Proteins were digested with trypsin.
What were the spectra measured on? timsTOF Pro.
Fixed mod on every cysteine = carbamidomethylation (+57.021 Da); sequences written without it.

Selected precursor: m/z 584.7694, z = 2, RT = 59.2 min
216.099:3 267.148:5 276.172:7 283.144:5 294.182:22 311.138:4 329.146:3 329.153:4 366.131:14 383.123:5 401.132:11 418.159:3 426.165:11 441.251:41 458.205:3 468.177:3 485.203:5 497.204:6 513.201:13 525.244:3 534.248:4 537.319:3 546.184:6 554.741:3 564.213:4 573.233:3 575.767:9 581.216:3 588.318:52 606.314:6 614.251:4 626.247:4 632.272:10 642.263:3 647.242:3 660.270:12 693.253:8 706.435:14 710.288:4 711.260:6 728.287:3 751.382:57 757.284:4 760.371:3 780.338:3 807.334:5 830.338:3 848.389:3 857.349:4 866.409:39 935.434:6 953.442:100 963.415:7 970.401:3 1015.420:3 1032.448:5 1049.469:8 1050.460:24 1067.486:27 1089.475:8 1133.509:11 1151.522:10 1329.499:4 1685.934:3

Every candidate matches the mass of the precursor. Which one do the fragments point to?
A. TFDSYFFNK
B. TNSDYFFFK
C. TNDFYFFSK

Answer: B
b and y ions with a match: 3 for A, 12 for B and 4 for C.

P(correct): 99%
Peaks accounted for:
- 216.099: b2
- 276.172: y2-H2O
- 283.144: YF-CO internal
- 294.182: y2
- 311.138: YF internal
- 366.131: SDY internal
- 401.132: b4-NH3
- 418.159: b4
- 426.165: DYF internal
- 441.251: y3
- 458.205: YFF internal
- 513.201: SDYF internal
- 525.244: y8-H2O++
- 534.248: y8++
- 573.233: DYFF internal
- 575.767: prec-H2O++
- 581.216: b5
- 588.318: y4
- 710.288: b6-H2O
- 711.260: b6-NH3
- 728.287: b6
- 751.382: y5
- 848.389: y6-H2O
- 857.349: b7-H2O
- 866.409: y6
- 935.434: y7-H2O
- 953.442: y7
- 1049.469: y8-H2O
- 1050.460: y8-NH3
- 1067.486: y8